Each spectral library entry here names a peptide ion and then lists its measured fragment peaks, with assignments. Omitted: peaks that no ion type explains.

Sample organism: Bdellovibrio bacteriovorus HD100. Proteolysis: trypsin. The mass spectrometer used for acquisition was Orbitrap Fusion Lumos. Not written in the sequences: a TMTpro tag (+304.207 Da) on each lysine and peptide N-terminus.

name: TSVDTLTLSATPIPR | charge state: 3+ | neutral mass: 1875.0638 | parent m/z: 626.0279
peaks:
175.119 <6%> y(1)
255.145 <22%> y(2)-NH3
272.171 <18%> y(2)
305.213 <5%> intact tag
406.261 <8%> b(1)
475.284 <6%> b(2)-H2O
482.307 <47%> y(4)
493.294 <20%> b(2)
564.366 <6%> a(3)
566.326 <7%> y(5)-NH3
583.356 <34%> y(5)
592.361 <33%> b(3)
636.382 <4%> y(6)-H2O
654.393 <42%> y(6)
707.389 <78%> b(4)
723.412 <15%> y(7)-H2O
741.424 <100%> y(7)
780.443 <6%> a(5)
790.425 <44%> b(5)-H2O
808.436 <81%> b(5)
836.491 <5%> y(8)-H2O
854.506 <37%> y(8)
893.527 <8%> a(6)
903.515 <6%> b(6)-H2O
921.519 <12%> b(6)
937.543 <10%> y(9)-H2O
955.556 <36%> y(9)
1004.555 <26%> b(7)-H2O
1022.572 <9%> b(7)
Estimated confidence: 0.99

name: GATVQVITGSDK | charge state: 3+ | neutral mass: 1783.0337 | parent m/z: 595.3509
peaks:
200.139 <2%> int. VQ-CO
213.160 <2%> int. VI
215.139 <6%> int. IT
228.133 <7%> int. VQ
246.108 <2%> int. TGS
305.214 <5%> intact tag
346.698 <3%> y(4)-H2O^2+
397.222 <3%> y(5)-H2O^2+
406.227 <3%> y(5)^2+
433.272 <10%> b(2)
451.319 <33%> y(1)
453.764 <1%> y(6)-H2O^2+
506.324 <2%> a(3)
516.309 <24%> b(3)-H2O
534.320 <64%> b(3)
566.346 <21%> y(2)
605.392 <6%> a(4)
615.377 <7%> b(4)-H2O
633.388 <59%> b(4)
653.378 <20%> y(3)
692.390 <5%> y(4)-H2O
710.399 <44%> y(4)
733.453 <6%> a(5)
761.446 <100%> b(5)
793.434 <5%> y(5)-H2O
811.446 <45%> y(5)
832.523 <4%> a(6)
843.490 <1%> b(6)-NH3
860.515 <36%> b(6)
906.520 <2%> y(6)-H2O
924.531 <9%> y(6)
973.597 <3%> b(7)
1023.601 <2%> y(7)
Estimated confidence: 0.99